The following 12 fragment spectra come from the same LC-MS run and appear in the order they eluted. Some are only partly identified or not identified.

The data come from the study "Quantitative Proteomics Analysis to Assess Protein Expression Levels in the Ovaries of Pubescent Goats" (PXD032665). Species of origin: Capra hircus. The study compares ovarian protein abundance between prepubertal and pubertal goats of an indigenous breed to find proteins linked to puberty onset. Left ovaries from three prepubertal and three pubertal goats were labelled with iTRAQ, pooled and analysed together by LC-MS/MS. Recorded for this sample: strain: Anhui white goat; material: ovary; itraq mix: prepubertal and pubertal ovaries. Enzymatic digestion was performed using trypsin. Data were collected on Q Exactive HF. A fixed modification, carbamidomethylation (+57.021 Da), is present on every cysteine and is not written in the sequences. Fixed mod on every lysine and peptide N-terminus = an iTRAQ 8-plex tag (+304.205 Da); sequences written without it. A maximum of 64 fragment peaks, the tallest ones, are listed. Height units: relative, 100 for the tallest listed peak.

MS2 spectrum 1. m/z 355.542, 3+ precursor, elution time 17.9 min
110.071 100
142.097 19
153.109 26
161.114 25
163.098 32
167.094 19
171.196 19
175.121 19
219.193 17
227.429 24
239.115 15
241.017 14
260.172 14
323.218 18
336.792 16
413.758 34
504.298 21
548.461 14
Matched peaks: -
Potential peptides: no peptide assigned

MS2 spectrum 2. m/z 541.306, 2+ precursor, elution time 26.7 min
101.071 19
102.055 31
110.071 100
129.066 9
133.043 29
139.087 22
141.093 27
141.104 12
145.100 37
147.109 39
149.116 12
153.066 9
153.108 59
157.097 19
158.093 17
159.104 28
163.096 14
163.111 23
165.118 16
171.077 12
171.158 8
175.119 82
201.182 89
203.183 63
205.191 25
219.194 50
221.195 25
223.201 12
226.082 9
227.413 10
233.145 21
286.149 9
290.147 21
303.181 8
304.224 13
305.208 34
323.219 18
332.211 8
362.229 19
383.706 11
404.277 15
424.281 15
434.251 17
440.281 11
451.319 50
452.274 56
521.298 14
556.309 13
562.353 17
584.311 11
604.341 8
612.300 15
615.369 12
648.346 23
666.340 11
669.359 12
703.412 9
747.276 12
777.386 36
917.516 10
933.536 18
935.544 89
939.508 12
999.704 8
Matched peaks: -
Potential peptides: no peptide assigned

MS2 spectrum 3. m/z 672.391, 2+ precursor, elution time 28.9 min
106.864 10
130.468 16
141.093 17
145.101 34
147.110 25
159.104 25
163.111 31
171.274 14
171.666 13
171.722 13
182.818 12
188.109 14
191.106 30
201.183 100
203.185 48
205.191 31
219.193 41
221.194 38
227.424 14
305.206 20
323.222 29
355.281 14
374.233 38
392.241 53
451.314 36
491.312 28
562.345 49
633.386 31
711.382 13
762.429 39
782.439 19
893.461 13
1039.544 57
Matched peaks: y1 +K (451.314), y4 +AEM (782.439), b1 +S (392.241), b2 +V (491.312), b3 +A (562.345), b4 +A (633.386), b5 +E (762.429), b6 +M (893.461)
Potential peptides: {"SVAAEMK": "probable"}
Calculated mass: 1342.7740 Da | Bonds covered: 6 of 6

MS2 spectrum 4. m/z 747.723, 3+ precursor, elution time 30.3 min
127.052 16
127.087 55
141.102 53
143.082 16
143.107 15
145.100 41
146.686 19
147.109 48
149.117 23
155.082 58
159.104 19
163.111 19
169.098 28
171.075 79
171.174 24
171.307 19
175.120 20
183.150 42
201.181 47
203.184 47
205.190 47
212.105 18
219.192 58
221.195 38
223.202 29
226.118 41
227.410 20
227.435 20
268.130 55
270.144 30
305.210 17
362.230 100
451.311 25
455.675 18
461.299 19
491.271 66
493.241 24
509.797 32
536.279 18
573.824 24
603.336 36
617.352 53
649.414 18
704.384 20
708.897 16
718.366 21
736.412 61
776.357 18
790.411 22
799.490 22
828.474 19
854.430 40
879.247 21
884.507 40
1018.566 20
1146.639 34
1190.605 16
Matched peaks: -
Potential peptides: no confident match

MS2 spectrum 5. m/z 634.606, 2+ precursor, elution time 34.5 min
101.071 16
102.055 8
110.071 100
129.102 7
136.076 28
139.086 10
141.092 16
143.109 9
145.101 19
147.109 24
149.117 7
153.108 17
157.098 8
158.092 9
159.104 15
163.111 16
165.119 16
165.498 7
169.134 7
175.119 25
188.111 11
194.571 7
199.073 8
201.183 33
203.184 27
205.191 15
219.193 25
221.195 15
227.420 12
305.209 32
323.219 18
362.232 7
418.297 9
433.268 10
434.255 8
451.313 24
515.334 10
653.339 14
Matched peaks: -
Potential peptides: no reliable match

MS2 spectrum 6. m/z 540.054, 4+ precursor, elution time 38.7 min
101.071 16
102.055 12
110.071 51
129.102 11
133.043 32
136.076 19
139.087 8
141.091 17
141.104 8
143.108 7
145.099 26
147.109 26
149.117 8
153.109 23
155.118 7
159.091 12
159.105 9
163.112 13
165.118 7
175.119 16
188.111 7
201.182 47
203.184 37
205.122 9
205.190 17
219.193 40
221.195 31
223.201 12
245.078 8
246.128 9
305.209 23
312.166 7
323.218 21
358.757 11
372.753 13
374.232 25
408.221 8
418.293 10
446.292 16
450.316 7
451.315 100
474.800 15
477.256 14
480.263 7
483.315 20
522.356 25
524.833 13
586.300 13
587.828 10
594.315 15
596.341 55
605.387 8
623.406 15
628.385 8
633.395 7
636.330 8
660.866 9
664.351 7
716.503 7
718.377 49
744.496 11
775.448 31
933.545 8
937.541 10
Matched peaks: y1 +K (451.315), y2 +A (522.356), y3 +T (623.406), b4 (744.496), b4++ (372.753), b5++ +F (446.292), b6++ +G (474.800), b8++ +QD (596.341), b9++ +E (660.866), b10++ +D (718.377), y3-H2O (605.387), b8-NH3++ (587.828), a4 (716.503), imm Q (101.071), imm E (102.055)
Potential peptides: {"RIGIFGQDEDVTAK": "probable"}
Calculated mass: 2156.2051 Da | Bonds covered: 9 of 13

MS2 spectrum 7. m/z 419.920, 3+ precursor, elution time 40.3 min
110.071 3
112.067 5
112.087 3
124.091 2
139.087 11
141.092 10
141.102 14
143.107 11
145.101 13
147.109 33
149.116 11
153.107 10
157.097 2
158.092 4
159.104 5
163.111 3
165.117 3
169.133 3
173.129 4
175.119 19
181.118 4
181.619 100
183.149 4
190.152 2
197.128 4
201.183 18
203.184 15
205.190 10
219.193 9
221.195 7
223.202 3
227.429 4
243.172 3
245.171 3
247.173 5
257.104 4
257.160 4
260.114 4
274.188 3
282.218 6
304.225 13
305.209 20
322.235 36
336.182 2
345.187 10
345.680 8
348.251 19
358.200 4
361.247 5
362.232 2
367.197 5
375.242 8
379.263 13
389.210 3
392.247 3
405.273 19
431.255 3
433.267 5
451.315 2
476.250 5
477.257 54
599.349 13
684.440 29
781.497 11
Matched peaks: -
Potential peptides: not identified

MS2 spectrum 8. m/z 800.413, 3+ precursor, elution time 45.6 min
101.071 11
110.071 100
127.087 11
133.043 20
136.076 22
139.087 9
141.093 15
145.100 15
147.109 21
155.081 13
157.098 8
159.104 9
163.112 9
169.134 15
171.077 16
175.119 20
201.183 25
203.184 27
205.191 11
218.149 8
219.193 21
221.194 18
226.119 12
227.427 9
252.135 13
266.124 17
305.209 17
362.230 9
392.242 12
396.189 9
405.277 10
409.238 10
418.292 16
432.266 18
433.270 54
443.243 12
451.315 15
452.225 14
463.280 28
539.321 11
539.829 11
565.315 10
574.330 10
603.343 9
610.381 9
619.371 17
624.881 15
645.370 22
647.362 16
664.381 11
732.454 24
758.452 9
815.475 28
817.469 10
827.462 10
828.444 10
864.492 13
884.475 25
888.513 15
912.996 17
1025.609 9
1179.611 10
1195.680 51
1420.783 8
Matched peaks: y1 +R (175.119), y3 +YN (452.225), y4 +L (565.315), y5 +V (664.381), y7 +SL (864.492), y10 +AED (1179.611), b1 +S (392.242), b2 +A (463.280), b4 +PS (647.362), b6 +LG (817.469), b7 +A (888.513), a4 (619.371), imm C(cam) (133.043), imm Y (136.076)
Potential peptides: {"SAPSLGACATAEDSLVLYNR": "confident"}
Calculated mass: 2398.2105 Da | Bonds covered: 11 of 19

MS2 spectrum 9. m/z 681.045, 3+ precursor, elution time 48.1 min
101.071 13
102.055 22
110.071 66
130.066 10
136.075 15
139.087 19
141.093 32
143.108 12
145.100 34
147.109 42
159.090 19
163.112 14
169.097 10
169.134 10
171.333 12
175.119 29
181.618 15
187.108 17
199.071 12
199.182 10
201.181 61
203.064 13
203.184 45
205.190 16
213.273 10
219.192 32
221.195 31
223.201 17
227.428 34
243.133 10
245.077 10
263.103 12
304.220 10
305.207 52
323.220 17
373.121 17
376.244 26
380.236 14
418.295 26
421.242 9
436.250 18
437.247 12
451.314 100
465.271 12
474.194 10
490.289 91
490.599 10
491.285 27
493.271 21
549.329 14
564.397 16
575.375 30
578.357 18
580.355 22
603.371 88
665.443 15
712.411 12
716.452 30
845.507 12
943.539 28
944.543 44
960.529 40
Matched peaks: y1 +K (451.314), y2 +L (564.397), y3 +T (665.443), b1 +A (376.244), b2 +N (490.289), b3 +I (603.371), b4 +L (716.452), b6 +ED (960.529), a3 (575.375), imm E (102.055)
Potential peptides: {"ANILEDVDSDTLK": "confident"}
Calculated mass: 2040.1200 Da | Bonds covered: 8 of 12

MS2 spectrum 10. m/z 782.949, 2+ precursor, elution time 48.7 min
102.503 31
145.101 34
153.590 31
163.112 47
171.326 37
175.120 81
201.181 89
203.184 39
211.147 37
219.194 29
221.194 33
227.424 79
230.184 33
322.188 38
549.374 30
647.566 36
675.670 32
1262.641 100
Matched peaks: -
Potential peptides: no confident match

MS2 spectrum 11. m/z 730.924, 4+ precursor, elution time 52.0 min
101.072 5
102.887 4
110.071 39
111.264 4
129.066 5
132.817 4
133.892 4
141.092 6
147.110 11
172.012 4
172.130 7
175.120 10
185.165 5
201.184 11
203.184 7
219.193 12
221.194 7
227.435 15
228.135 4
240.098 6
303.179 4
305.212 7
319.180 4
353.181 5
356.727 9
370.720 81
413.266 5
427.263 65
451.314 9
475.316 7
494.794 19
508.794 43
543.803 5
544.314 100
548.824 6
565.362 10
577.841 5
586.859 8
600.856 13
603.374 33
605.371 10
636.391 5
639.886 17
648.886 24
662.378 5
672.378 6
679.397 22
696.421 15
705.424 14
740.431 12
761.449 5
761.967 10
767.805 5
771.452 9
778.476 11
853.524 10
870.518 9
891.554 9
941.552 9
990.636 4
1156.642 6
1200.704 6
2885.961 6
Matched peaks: y1 +R (175.120), y2 +Q (303.179), y4 +QI (544.314), y5 +Q (672.378), y6 +V (771.452), y7 +V (870.518), y8 +A (941.552), b6++ (548.824), b7++ +I (605.371), b8++ +S (648.886), b9++ +I (705.424), b10++ +L (761.967), b8-H2O++ (639.886), b9-H2O++ (696.421), imm Q (101.072), cleaved tag (305.212)
Potential peptides: {"KGAGSSISILEQEAAVVQQIQR": "confident"}
Calculated mass: 2919.6603 Da | Bonds covered: 12 of 21
Likely also present: GLQHLYALVLVNNK, 3+, precursor 730.78. Ions: y1 (451.314), b2 (475.316), y2 (565.362), b3 (603.374), y3 (679.397), b4 (740.431), y4 (778.476), y5 (891.554), b8 (1200.704)

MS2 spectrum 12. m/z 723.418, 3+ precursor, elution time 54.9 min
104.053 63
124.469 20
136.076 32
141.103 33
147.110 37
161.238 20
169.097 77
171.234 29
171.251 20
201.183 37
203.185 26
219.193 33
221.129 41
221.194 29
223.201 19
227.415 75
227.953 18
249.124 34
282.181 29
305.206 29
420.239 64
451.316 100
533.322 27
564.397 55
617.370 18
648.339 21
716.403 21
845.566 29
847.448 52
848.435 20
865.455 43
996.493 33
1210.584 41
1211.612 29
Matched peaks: y1 +K (451.316), y2 +I (564.397), y5 +PAL (845.566), b1 +D (420.239), b2 +L (533.322), b6 (865.455), b7 +M (996.493), b9 +VD (1210.584), b6-H2O (847.448), internal-PA-CO (141.103), internal-PA (169.097), internal-IPA (282.181), imm M (104.053)
Potential peptides: {"DLSSGTMVDIPALIK": "confident"}
Calculated mass: 2167.2384 Da | Bonds covered: 8 of 14